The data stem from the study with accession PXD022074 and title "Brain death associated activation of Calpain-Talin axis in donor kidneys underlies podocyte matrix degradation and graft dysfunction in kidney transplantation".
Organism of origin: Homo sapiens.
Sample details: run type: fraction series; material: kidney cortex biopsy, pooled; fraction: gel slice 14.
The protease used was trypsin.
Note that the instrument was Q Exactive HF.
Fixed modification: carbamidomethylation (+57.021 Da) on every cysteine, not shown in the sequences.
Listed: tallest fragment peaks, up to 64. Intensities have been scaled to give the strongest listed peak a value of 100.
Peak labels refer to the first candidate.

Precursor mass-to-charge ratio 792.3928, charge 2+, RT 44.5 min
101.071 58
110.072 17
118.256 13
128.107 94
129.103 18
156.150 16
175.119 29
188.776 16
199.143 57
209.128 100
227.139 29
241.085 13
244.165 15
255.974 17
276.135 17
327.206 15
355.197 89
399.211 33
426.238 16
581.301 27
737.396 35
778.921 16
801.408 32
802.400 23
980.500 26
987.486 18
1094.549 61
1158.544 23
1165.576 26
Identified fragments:
175.119 y1
399.211 y3
801.408 y7
987.486 y8
1158.544 y10
227.139 b2
355.197 b3
426.238 b4
1094.549 y10-64
209.128 b2-18
128.107 a1
199.143 a2
327.206 a3
101.071 immonium Q
110.072 immonium H
Ranked matches: {"[+42.0106]-LAQANGWGVM[+15.9949]VSHR": "85%"}
Molecular formula: C68H106N22O20S
Monoisotopic mass: 1582.7674 Da
Mass error: +2.3 ppm
Backbone bonds with an ion: 7 of 13
Organism: Homo sapiens
Observed mass: 1582.771 Da